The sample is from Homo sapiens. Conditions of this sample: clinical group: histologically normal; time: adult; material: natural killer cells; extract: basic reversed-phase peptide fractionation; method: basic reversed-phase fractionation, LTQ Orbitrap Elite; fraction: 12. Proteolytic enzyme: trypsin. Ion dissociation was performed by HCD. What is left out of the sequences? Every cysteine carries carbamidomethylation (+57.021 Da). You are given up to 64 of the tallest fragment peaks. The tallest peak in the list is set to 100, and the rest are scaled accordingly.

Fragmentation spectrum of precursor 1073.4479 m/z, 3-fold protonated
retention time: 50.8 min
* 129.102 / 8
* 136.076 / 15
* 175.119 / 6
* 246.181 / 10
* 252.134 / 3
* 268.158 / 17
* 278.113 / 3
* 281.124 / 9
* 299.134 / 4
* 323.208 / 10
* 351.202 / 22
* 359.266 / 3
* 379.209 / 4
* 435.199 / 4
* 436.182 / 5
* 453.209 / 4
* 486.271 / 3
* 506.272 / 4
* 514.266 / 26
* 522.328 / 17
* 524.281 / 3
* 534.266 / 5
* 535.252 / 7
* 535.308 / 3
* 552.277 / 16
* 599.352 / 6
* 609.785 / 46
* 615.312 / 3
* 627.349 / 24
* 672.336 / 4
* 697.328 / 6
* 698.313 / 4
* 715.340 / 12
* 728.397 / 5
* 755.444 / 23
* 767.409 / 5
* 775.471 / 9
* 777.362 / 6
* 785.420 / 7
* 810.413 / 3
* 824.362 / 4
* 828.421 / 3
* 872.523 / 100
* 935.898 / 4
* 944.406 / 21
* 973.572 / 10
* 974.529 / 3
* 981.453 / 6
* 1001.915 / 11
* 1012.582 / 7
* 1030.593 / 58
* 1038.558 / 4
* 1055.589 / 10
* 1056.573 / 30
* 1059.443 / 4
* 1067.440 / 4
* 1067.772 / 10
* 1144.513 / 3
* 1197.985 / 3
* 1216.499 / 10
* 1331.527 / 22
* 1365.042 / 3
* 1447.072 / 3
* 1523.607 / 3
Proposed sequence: [+42.0106]-RGAYGGGYGGYDDYGGYNDGYGFGSDRFGR
How sure: 90%
Modifications: acetylation on the N-terminus | Formula: C142H184N40O48 | Theoretical neutral mass: 3217.3187 Da | Explained intensity: 28% | Protein match: Heterogeneous nuclear ribonucleoprotein H2 (HNRNPH2, P55795) | Protein positions: 233-262 | Residues the ladder does not order: R1-Y4, G5-Y8, G9-D12, Y14-D19, G20-D26, F28-G29
Labelled peaks: {"Y immonium": 136.08, "y1": 175.12, "y4²⁺": 268.16, "internal YGG": 278.11, "y3": 379.21, "y4": 535.31, "y11²⁺": 609.79, "y7-NH3": 777.36, "b8": 824.36, "y17-NH3²⁺": 935.90, "y17²⁺": 944.41, "y9-NH3": 981.45, "y18²⁺": 1001.92, "precursor-H2O³⁺": 1067.44, "precursor-NH3³⁺": 1067.77, "y10-NH3": 1144.51, "y22²⁺": 1197.99, "b12": 1216.50, "b13": 1331.53, "y26²⁺": 1365.04}